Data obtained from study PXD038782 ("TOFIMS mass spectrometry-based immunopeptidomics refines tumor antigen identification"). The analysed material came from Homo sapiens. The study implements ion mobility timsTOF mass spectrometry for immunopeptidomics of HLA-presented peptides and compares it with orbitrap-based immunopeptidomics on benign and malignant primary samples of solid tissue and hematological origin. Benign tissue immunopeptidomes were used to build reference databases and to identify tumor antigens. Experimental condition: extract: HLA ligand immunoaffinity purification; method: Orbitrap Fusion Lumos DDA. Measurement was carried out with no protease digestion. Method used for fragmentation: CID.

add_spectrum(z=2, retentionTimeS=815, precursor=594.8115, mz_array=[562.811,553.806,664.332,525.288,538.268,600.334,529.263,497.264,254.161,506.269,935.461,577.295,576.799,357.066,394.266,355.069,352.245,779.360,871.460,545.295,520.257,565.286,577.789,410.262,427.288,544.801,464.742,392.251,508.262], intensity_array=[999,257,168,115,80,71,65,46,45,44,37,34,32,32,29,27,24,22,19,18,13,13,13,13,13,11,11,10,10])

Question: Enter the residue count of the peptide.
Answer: Number of residues: 9.

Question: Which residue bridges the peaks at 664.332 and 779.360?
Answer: Spacing 115.028 -> aspartate (D), residue mass 115.027.

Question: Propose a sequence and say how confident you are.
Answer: RPRDKQM[Oxidation]EL
Conf.: very strong, 99%
Other contenders: none close

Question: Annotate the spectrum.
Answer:
254.161 → b2
392.251 → b3-H2O
410.262 → b3
464.742 → b7^2+
508.262 → b4-NH3
520.257 → b8-H2O^2+
525.288 → b4
529.263 → b8^2+
562.811 → prec-CH4SO^2+
600.334 → y5-CH4SO
664.332 → y5
779.360 → y6
871.460 → y7-CH4SO
935.461 → y7

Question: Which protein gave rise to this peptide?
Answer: Protein HTATIP2 (HTATIP2, Q9BUP3), residues 216 to 224.